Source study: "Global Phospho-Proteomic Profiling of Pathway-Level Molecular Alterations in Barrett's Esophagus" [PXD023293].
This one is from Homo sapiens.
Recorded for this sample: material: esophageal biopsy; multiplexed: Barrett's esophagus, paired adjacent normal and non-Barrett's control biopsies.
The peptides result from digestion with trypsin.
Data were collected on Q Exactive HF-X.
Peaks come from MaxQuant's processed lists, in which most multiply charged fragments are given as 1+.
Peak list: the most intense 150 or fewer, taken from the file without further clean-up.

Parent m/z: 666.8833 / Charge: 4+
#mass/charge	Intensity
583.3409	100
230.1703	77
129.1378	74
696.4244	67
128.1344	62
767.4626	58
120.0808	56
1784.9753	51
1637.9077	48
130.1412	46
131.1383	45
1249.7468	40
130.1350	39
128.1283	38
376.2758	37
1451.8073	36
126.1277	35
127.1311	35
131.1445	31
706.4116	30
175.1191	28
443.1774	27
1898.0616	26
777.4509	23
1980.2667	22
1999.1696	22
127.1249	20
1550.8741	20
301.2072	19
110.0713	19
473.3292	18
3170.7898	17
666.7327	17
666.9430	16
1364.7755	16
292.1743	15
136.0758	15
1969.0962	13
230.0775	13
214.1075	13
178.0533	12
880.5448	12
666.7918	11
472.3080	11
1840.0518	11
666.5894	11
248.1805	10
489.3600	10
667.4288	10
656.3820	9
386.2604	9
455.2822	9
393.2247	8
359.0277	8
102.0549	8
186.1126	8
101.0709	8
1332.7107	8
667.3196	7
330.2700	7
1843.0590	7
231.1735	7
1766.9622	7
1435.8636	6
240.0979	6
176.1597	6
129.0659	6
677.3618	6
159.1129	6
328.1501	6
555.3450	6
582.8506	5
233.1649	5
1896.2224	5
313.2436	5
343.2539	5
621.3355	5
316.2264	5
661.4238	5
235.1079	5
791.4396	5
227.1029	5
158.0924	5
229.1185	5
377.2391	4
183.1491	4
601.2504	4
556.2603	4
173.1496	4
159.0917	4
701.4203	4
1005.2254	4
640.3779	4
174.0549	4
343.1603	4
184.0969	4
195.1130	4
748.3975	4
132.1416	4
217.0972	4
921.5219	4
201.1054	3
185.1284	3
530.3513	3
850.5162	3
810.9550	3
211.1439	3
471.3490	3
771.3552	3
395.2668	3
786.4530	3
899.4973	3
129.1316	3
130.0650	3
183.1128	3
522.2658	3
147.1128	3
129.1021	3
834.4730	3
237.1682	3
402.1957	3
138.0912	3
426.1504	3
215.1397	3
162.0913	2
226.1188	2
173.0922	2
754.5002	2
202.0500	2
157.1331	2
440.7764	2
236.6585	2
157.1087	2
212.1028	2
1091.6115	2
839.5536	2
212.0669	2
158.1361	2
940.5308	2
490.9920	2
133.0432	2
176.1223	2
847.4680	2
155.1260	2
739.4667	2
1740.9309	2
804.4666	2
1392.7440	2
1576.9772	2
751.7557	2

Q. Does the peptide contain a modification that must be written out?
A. Yes, the peptide carries a TMT 6/10/11-plex tag on the N-terminus and a TMT 6/10/11-plex tag on K13.

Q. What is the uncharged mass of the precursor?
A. Mass (neutral) 2663.504 Da, computed as (m/z − 1.00728) × 4.

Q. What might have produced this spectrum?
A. [TMT6plex]-APGQLALFSVSDK[TMT6plex]TGLVEFAR (confidence 99%)

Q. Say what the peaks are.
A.
| m/z | ion |
|---|---|
| 583.34 | b4 |
| 230.17 | intact tag |
| 129.14 | reporter |
| 696.42 | b5 |
| 128.13 | reporter |
| 767.46 | b6 |
| 120.08 | Imm-F |
| 1784.98 | y14 |
| 1637.91 | y13 |
| 130.14 | reporter |
| 131.14 | reporter |
| 1249.75 | y9 |
| 130.14 | reporter |
| 128.13 | reporter |
| 1451.81 | y11 |
| 126.13 | reporter |
| 127.13 | reporter |
| 131.14 | reporter |
| 175.12 | y1 |
| 1898.06 | y15 |
| 127.12 | reporter |
| 1550.87 | y12 |
| 301.21 | b1 |
| 1364.78 | y10 |
| 1969.10 | y16 |
| 880.54 | b7 |
| 455.28 | b3 |
| 393.22 | y3 |
| 102.05 | Imm-E |
| 101.07 | Imm-Q |
| 231.17 | intact tag isotope |
| 1766.96 | y14-H2O |
| 555.35 | a4 |
| 621.34 | y5 |
| 235.11 | FS internal |
| 791.44 | y7 |
| 158.09 | y1-NH3 |
| 229.12 | VE internal |
| 132.14 | reporter isotope |
| 217.10 | FS-H2O internal |
| 185.13 | LA internal |
| 129.13 | reporter |
| 522.27 | y4 |
| 157.13 | LA-CO internal |
| 157.11 | y1-H2O |
| 940.53 | y15-H2O++ |
| 176.12 | y1 isotope |
| 739.47 | a6 |